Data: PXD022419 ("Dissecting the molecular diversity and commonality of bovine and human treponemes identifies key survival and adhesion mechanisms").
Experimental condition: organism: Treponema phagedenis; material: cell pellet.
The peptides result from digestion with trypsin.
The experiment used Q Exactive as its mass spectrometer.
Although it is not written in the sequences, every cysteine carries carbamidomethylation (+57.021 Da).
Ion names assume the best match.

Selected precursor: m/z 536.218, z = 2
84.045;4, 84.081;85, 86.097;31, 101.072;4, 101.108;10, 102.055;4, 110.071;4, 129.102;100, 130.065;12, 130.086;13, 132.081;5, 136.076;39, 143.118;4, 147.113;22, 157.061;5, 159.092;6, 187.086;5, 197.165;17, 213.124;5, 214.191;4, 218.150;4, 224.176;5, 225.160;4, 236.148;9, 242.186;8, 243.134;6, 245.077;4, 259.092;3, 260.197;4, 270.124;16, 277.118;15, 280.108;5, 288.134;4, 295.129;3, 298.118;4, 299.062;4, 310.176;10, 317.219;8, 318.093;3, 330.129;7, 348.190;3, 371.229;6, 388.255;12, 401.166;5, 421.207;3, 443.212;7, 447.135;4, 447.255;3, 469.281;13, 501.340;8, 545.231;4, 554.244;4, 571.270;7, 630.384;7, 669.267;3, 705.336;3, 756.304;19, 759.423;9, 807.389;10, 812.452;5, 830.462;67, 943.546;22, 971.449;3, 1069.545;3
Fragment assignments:
147.113  y1
310.176  y2
554.244  y4
669.267  y5
756.304  y6
129.102  y1-H2O
130.086  y1-NH3
421.207  y3-H2O
298.118  b2-H2O
102.055  a1
288.134  a2
84.045  Imm-E-H2O
84.081  Imm-K-NH3
101.108  Imm-K
136.076  Imm-Y
159.092  Imm-W
Hits:
  EWSDDEYK 99%
Matched intensity: 45%
Backbone bonds with an ion: 5 of 7
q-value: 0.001
Protein: Metalloprotease TldD/E C-terminal domain-containing protein (FUT82_12650, A0A0B7GWA9)
Protein positions: 190-197
Measured neutral mass: 1070.421 Da
Order not fixed by the main ion series: E1-W2, D5-E6
Probable co-eluting peptide: KIAEEIAGIK (2+), giving b2 242.186, y2 260.197, y3 317.219, y4 388.255, y5 501.340, y6 630.384, y7 759.423, b8 812.452, y8 830.462, y9 943.546